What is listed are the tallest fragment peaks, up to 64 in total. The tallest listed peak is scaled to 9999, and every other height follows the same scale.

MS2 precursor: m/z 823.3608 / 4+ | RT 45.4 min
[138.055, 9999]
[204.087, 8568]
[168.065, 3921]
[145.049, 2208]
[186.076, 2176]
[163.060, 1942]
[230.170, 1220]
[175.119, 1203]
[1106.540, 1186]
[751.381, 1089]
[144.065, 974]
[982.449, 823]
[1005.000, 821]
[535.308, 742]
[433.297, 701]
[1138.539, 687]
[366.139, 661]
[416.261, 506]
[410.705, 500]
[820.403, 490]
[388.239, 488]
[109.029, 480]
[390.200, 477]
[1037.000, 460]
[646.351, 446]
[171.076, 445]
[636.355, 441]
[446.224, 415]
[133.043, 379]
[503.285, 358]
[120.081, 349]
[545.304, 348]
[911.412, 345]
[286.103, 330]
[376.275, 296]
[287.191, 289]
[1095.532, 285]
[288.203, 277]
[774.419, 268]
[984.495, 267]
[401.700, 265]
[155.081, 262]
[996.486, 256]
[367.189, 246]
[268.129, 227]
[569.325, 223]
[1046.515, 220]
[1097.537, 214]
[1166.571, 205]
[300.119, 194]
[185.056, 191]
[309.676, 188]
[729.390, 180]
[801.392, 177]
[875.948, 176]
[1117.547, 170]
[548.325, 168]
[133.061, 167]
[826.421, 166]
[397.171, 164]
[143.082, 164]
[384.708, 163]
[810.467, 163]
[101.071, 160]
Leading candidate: [+229.1629]-GTFTDC[+57.0215]ALAN[+1216.4229]M[+15.9949]TEQIR picked at isotope +1, 0.90
Modified residues: a TMT 6/10/11-plex tag on the N-terminus, carbamidomethylation on C6, an N-glycan of composition HexNAc2Hex5 on N10 and oxidation on M11
Formula: C129[13C]4H218N25[15N]O65S2
Theoretical neutral mass: 3288.4098 Da
Explained intensity: 71%
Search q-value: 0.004
Protein: Collagen alpha-2(VI) chain (COL6A2, P12110)
Position in protein: 131-146
Neutral mass: 3289.414 Da (M+1 peak)
Matched peaks:
[138.055, 9999] (ox HexNAc fragment)
[204.087, 8568] (ox HexNAc)
[168.065, 3921] (ox HexNAc-2H2O)
[145.049, 2208] (?)
[186.076, 2176] (ox HexNAc-H2O)
[163.060, 1942] (?)
[230.170, 1220] (intact tag)
[175.119, 1203] (y1)
[1106.540, 1186] (?)
[751.381, 1089] (b5)
[144.065, 974] (ox HexNAc fragment)
[982.449, 823] (b7)
[1005.000, 821] (?)
[535.308, 742] (b3)
[433.297, 701] (?)
[1138.539, 687] (Y1²⁺)
[366.139, 661] (ox HexHexNAc)
[416.261, 506] (y3)
[410.705, 500] (?)
[820.403, 490] (?)
[388.239, 488] (b2)
[109.029, 480] (?)
[390.200, 477] (?)
[1037.000, 460] (Y0²⁺)
[646.351, 446] (y5)
[171.076, 445] (?)
[636.355, 441] (b4)
[446.224, 415] (?)
[133.043, 379] (imm. C(cam))
[503.285, 358] (?)
[120.081, 349] (imm. F)
[545.304, 348] (y4)
[911.412, 345] (b6)
[286.103, 330] (?)
[376.275, 296] (?)
[287.191, 289] (b1)
[1095.532, 285] (b8)
[288.203, 277] (y2)
[774.419, 268] (?)
[984.495, 267] (?)
[401.700, 265] (?)
[155.081, 262] (?)
[996.486, 256] (?)
[367.189, 246] (?)
[268.129, 227] (?)
[569.325, 223] (?)
[1046.515, 220] (?)
[1097.537, 214] (?)
[1166.571, 205] (b9)
[300.119, 194] (?)
[185.056, 191] (?)
[309.676, 188] (?)
[729.390, 180] (y6-CH4SO)
[801.392, 177] (?)
[875.948, 176] (?)
[1117.547, 170] (?)
[548.325, 168] (?)
[133.061, 167] (?)
[826.421, 166] (?)
[397.171, 164] (?)
[143.082, 164] (?)
[384.708, 163] (?)
[810.467, 163] (?)
[101.071, 160] (imm. Q)

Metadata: Species: Homo sapiens. Cross-sectional case-control study comparing the corneal stroma proteome of eyes with low versus high myopia, using lenticules removed during small incision lenticule extraction surgery. Nine eyes per group were pooled into three mixtures per group, labelled with TMT and analysed together in one multiplex split into fractions; key proteins were validated by PRM. Sample details: run type: fraction series; material: corneal stroma tissue (surgical lenticule); clinical group: myopia; tmt channels: low myopia (3 pools) and high myopia (3 pools); fraction: fraction 5. For digestion, trypsin was used. Note that the data were acquired on Q Exactive with HCD fragmentation.